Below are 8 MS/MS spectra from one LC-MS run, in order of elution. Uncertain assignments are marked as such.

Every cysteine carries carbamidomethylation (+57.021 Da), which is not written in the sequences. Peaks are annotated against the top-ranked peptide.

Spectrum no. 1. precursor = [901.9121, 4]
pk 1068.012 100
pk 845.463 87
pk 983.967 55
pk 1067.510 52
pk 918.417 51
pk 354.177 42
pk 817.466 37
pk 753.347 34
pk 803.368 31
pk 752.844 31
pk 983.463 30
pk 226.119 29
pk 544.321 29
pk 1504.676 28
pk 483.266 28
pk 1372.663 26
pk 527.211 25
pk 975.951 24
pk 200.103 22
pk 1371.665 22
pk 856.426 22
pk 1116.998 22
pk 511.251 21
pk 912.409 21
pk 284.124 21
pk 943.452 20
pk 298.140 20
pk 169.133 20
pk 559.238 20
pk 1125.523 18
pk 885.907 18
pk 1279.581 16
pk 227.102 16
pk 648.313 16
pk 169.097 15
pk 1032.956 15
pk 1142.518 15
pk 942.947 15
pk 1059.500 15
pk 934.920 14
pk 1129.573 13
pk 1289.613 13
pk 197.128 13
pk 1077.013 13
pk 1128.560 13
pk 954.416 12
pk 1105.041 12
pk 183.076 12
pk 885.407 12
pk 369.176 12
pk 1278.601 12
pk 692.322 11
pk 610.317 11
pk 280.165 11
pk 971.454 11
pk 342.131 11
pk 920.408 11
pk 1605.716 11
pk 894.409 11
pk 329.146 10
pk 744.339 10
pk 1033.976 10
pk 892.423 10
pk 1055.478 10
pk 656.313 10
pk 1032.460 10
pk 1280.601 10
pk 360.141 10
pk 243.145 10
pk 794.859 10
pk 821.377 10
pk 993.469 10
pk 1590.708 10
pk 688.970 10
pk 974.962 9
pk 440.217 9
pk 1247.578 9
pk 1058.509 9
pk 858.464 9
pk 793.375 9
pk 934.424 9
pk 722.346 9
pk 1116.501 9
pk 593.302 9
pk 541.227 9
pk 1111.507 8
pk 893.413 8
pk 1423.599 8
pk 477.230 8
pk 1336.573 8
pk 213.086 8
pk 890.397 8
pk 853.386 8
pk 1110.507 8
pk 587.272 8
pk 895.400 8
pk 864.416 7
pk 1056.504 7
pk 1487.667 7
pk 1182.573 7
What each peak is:
477.230 y4
692.322 y6
821.377 y7
918.417 y8
1055.478 y9
1142.518 y10
1279.581 y11
1336.573 y12
1504.676 y14
752.844 y14++
1605.716 y15
803.368 y15++
200.103 b2
329.146 b3
559.238 b5
912.409 b8
1110.507 b32+++
1487.667 y14-NH3
744.339 y14-NH3++
794.859 y15-NH3++
892.423 y17-H2O++
942.947 y18-H3PO4++
993.469 y19-H3PO4++
183.076 b2-NH3
541.227 b5-H2O
894.409 b8-H2O
226.119 internal-PAG
298.140 internal-PEA
342.131 internal-EET-H2O
354.177 internal-PQQ
360.141 internal-EET
369.176 internal-PEAA
440.217 internal-PEAAA
511.251 internal-PEAAAA
587.272 internal-PAGHSH
753.347 y14++ isotope
943.452 y18-H3PO4++ isotope
Sequences that fit:
  AQEETPQQPEAAAAVTT[+79.9663]PVTPAGHSHPETNSNEK | strong
Calculated monoisotopic mass: 3603.6115 Da | Cleavages seen: 15 of 33 | Species: Mus musculus

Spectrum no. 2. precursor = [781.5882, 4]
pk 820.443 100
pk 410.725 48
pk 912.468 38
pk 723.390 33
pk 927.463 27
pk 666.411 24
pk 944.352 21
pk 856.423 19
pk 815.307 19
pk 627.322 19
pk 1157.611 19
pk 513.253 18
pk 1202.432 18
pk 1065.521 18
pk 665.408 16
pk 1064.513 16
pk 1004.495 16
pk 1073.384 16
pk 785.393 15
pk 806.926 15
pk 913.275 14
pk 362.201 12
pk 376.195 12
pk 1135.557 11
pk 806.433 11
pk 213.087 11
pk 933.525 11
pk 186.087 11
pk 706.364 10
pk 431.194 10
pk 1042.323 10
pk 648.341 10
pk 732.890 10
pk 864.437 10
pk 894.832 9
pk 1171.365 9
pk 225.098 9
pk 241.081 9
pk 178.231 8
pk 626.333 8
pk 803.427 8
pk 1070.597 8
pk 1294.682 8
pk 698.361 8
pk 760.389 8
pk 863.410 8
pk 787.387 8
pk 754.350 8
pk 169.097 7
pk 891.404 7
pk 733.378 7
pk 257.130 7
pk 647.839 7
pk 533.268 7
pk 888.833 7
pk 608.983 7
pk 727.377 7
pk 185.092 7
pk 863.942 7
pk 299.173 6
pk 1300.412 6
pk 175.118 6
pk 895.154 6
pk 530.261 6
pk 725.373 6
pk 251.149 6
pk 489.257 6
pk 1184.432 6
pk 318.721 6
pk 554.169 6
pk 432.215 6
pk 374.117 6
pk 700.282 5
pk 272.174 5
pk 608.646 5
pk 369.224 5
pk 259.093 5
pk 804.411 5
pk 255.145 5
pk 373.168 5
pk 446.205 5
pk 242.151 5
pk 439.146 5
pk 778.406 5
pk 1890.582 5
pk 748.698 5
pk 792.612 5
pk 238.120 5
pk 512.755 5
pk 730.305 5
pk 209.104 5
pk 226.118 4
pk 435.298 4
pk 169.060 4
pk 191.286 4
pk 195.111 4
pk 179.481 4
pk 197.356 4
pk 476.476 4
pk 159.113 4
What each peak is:
175.118 y1
376.195 y3
513.253 y4
257.130 y4++
626.333 y5
723.390 y6
362.201 y6++
820.443 y7
410.725 y7++
933.525 y8
1070.597 y9
1157.611 y10
1294.682 y11
647.839 y11++
732.890 y13++
806.433 y14++
863.942 y15++
912.468 y16++
608.646 y16+++
373.168 b3
913.275 b7
1042.323 b8
1171.365 b9
1300.412 b10
706.364 y6-NH3
803.427 y7-NH3
226.118 b2-H2O
700.282 b6-H3PO4
815.307 b7-H3PO4
944.352 b8-H3PO4
1073.384 b9-H3PO4
1202.432 b10-H3PO4
185.092 internal-PD-CO
195.111 internal-PP
213.087 internal-PD
225.098 internal-HS
241.081 internal-EE-H2O
251.149 internal-HL
259.093 internal-EE
374.117 internal-EED
431.194 internal-PDFA
530.261 internal-PDFAV
608.983 y16+++ isotope
648.341 y11++ isotope
864.437 y15++ isotope
Sequences that fit:
  KDES[+79.9663]EEDEEEPDFAVHSHLPPLHSNR | very strong
Calculated monoisotopic mass: 3122.3255 Da | Cleavages seen: 18 of 25 | Species: Mus musculus

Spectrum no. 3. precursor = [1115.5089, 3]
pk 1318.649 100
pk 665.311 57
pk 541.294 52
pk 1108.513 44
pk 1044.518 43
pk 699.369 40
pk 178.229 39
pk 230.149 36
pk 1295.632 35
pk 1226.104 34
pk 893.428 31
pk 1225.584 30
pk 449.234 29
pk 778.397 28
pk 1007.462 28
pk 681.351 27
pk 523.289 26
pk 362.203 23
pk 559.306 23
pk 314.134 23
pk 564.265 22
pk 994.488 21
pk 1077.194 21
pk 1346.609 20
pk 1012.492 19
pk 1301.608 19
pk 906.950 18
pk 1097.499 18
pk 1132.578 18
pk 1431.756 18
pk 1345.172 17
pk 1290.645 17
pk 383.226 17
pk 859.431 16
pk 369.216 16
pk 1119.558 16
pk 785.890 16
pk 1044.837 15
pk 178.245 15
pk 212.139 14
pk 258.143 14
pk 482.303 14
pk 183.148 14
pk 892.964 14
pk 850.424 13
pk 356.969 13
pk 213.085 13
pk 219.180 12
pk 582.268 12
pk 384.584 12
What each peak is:
362.203 y3
449.234 y4
564.265 y5
665.311 y6
778.397 y7
893.428 y8
1007.462 y9
1108.513 y10
1318.649 y12
1431.756 y13
559.306 b5
258.143 y2-NH3
1301.608 y12-NH3
213.085 b2-H2O
314.134 b3-H2O
541.294 b5-H2O
699.369 b7-H3PO4
1012.492 b10-H3PO4
212.139 internal-TK-H2O
230.149 internal-TK
Sequences that fit:
  ETTKVGT[+79.9663]PTDIHS[+79.9663]EKELPITNDITDSSQK | moderate
  ETTKVGTPT[+79.9663]DIHS[+79.9663]EKELPITNDITDSSQK | very weak

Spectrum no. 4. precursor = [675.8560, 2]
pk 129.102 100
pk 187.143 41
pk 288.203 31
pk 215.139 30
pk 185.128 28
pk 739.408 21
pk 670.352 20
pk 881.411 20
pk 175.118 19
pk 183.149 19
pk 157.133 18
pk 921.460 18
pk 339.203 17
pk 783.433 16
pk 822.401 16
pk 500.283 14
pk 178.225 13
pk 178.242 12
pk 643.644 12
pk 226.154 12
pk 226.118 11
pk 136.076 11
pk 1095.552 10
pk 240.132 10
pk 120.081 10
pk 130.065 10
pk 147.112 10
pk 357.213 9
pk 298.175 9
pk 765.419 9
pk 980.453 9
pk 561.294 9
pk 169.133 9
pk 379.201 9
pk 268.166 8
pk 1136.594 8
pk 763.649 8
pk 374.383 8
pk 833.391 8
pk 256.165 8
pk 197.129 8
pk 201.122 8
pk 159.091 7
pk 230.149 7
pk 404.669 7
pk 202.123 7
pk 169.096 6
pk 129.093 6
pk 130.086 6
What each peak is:
175.118 y1
288.203 y2
500.283 y4
881.411 y7
1095.552 y9
185.128 b2
256.165 b3
357.213 b4
670.352 y6-H3PO4
783.433 y7-H3PO4
339.203 b4-H2O
157.133 a2
Sequences that fit:
  IAATILTS[+79.9663]PDLR | strong
  IAATILT[+79.9663]SPDLR | very weak
Calculated monoisotopic mass: 1349.6956 Da | Cleavages seen: 7 of 11 | Species: Mus musculus

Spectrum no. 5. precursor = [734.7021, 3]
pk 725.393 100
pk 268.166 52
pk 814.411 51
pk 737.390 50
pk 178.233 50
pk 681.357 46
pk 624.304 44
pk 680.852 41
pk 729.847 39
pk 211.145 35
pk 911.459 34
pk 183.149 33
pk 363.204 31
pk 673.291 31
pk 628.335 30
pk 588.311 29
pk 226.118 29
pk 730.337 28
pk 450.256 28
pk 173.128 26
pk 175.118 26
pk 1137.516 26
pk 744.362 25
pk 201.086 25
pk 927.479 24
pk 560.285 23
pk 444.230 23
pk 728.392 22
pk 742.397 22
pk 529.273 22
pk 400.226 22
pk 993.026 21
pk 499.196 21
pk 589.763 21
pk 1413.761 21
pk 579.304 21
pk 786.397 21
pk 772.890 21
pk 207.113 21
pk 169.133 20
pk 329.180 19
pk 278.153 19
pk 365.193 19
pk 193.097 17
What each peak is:
175.118 y1
400.226 y4
529.273 y5
628.335 y6
725.393 y7
363.204 y7++
911.459 y9
730.337 b14-H2O++
226.118 internal-GAP
Sequences that fit:
  S[+79.9663]LLGRSLELNGAGEPVEGAPR | moderate
  SLLGRS[+79.9663]LELNGAGEPVEGAPR | very weak
Species: Mus musculus

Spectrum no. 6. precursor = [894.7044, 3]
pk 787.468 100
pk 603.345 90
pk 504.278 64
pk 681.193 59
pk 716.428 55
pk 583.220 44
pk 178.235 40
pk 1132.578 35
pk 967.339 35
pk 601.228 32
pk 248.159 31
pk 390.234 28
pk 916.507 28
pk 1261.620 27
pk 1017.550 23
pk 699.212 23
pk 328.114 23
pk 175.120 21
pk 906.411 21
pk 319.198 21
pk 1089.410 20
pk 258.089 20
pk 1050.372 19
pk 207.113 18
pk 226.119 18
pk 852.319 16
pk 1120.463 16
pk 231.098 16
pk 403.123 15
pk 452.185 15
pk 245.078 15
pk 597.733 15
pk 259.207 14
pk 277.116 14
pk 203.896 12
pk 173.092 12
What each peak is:
248.159 y2
319.198 y3
390.234 y4
504.278 y5
603.345 y6
716.428 y7
787.468 y8
916.507 y9
1017.550 y10
1132.578 y11
1261.620 y12
699.212 b6
403.123 b4-H3PO4
601.228 b6-H3PO4
681.193 b6-H2O
1089.410 b11-H3PO4
173.092 internal-AT
231.098 internal-TE
245.078 internal-ED
258.089 internal-PC
277.116 internal-FE
Sequences that fit:
  MSDS[+79.9663]PTPCSGSSFEDTEALVNAATK | moderate
  MS[+79.9663]DSPTPCSGSSFEDTEALVNAATK | very weak
Species: Mus musculus

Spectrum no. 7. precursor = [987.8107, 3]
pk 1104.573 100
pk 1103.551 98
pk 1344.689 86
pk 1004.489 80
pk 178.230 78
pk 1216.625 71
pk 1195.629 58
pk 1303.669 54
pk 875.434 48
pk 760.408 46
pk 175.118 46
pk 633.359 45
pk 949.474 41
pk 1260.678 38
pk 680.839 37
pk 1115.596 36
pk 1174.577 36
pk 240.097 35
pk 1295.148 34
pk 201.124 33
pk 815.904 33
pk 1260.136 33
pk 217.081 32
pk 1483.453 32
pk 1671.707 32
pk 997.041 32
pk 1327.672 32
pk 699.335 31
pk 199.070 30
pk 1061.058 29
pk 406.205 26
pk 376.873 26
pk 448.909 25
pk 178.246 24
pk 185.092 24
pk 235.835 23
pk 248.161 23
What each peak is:
175.118 y1
760.408 y6
875.434 y7
1004.489 y8
1103.551 y9
1216.625 y10
1344.689 y11
1061.058 y17++
1104.573 y18++
1327.672 y11-NH3
1195.629 y20-H3PO4++
1260.136 y21-H3PO4++
1303.669 y22-H3PO4++
240.097 b2-H2O
199.070 internal-SE-H2O
217.081 internal-SE
Sequences that fit:
  EQSES[+79.9663]LSELRQHLQLVEDETELLR | strong
Calculated monoisotopic mass: 2960.4128 Da | Cleavages seen: 9 of 23 | Species: Mus musculus

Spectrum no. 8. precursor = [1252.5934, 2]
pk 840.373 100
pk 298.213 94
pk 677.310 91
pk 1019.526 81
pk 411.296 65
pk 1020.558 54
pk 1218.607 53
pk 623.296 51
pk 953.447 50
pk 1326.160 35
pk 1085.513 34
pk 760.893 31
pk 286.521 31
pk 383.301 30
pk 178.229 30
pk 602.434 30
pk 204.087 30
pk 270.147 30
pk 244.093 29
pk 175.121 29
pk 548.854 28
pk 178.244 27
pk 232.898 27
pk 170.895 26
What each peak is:
677.310 y6
840.373 y7
298.213 b3
411.296 b4
383.301 a4
Sequences that fit:
  LALLIHNDS[+79.9663]LT[+79.9663]SLIYGEQSEK | very weak
  LALLIHNDS[+79.9663]LTS[+79.9663]LIYGEQSEK | very weak
  LALLIHNDSLT[+79.9663]S[+79.9663]LIYGEQSEK | very weak
Species: Mus musculus

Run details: The sample was taken from Mus musculus. Proteins were cut into peptides with trypsin. The mass spectrometer used was Orbitrap Fusion Lumos, with HCD as the fragmentation method.